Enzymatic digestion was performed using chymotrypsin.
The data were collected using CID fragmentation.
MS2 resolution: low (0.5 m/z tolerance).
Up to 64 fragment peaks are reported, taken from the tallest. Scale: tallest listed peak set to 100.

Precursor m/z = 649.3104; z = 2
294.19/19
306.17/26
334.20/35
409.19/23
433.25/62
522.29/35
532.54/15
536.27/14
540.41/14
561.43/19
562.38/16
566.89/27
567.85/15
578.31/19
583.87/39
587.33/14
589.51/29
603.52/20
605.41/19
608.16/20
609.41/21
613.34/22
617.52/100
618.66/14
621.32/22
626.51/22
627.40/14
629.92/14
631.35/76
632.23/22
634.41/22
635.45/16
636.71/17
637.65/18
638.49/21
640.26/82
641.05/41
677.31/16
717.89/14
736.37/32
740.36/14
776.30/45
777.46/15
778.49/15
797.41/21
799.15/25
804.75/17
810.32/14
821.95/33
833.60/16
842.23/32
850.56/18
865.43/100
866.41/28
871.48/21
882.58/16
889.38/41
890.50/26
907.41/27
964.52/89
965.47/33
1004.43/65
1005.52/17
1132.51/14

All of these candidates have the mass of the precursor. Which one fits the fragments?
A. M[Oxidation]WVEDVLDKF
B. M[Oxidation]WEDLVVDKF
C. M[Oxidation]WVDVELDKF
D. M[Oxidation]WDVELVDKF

Answer: A
Tally of matched b and y ions: 16 for A, 9 for B, 12 for C and 10 for D.

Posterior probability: 0.95
Peak annotations: 294.19 y2+, 409.19 y3+, 522.29 y4+, 621.32 y5+, 736.37 y6+, 865.43 y7+, 964.52 y8+, 334.20 b2+, 677.31 b5+, 776.30 b6+, 889.38 b7+, 1004.43 b8+, 1132.51 b9+, 871.48 b7-H2O+, 306.17 a2+, 433.25 b3+ or y7++, 566.89 b9++ or y9-H2O++, 640.26 parent-H2O++, 777.46 b6+ iso1, 866.41 y7+ iso1, 890.50 b7+ iso1, 965.47 y8+ iso1, 1005.52 b8+ iso1